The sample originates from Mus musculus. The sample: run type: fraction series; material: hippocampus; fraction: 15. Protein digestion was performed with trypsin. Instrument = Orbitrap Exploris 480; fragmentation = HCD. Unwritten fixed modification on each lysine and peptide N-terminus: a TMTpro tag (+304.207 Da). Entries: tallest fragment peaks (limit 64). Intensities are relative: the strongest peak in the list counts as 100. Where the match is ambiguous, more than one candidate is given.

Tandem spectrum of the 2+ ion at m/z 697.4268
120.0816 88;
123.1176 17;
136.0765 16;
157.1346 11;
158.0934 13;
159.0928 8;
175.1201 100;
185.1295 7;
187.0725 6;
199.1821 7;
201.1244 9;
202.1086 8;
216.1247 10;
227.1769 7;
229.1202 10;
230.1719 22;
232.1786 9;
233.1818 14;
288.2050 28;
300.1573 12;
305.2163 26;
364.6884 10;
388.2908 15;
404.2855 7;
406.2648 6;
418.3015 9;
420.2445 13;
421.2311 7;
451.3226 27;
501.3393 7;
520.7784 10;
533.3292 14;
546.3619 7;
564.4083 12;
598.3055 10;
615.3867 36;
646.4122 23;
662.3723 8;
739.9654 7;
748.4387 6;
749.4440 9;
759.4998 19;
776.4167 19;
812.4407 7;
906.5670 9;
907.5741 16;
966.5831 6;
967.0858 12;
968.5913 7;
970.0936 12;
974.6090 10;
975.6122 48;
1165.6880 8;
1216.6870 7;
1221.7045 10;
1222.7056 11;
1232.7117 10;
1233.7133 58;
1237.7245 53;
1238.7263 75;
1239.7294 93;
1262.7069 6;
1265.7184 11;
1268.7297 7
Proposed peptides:
* DLLLFLAER [almost certain]
Modified residues: only the fixed ones | Mass error: +6.4 ppm | Matched intensity: 27% | Backbone bonds with an ion: 6 of 8 | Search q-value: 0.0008 | Measured neutral mass: 1392.839 Da
Assigned peaks:
- y1, 175.1201
- imm. F, 120.0816
- whole tag, 305.2163
- b3, 646.4122
- b4, 759.4998
- b2, 533.3292
- b1, 420.2445
- y1-NH3, 158.0934
- y8, 974.6090
- b5, 906.5670
- y6, 748.4387